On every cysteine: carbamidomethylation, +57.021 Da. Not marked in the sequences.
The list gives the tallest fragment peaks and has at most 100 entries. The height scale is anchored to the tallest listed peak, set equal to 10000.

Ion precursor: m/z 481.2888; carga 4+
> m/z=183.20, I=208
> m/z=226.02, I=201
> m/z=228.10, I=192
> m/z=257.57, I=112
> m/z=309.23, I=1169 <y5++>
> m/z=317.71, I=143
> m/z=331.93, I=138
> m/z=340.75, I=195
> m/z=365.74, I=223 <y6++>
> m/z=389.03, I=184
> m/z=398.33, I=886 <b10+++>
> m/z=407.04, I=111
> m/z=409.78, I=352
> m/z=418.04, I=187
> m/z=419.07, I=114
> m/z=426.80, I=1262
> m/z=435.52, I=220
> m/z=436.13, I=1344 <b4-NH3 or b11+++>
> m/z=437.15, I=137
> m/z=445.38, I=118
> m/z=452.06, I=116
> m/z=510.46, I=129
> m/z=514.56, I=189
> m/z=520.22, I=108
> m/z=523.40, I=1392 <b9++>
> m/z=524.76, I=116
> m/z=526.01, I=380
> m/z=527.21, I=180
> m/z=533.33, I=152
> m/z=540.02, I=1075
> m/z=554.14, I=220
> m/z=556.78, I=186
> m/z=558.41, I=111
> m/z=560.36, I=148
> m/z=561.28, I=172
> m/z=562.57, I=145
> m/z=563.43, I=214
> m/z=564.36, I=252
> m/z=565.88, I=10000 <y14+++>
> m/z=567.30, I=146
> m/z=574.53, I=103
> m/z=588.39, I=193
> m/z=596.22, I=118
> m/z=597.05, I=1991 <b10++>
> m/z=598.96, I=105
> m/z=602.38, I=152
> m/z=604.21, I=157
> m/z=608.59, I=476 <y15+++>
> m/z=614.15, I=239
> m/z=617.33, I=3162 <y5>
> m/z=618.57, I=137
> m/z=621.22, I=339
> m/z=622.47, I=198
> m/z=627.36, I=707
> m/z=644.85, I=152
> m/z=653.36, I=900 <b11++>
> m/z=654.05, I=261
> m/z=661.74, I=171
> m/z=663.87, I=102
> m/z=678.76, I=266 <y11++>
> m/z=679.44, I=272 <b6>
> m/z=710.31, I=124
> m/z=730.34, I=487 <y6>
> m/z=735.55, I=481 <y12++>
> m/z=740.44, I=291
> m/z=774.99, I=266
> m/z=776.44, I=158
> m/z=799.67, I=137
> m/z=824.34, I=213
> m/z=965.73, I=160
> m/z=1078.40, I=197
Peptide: VKPQLLKTHFLPLMEK
Probability correct: 0.99
Modified residues: none; Chemical formula: C91H152N22O21S; Calculated monoisotopic mass: 1921.1223 Da; Mass error: +2.0 ppm; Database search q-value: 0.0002; From protein: Ryanodine receptor 2 (Ryr2, E9Q401); Species: Mus musculus; Order not shown by the fragments: P3-Q4, K7-H9, P12-K16

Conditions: The sample was prepared from Mus musculus. Sample conditions: material: heart ventricle lysate. Enzyme used for proteolysis: trypsin. Acquisition: CID on LTQ Orbitrap Discovery. Fragment masses are of low resolution, good to about 0.5 m/z.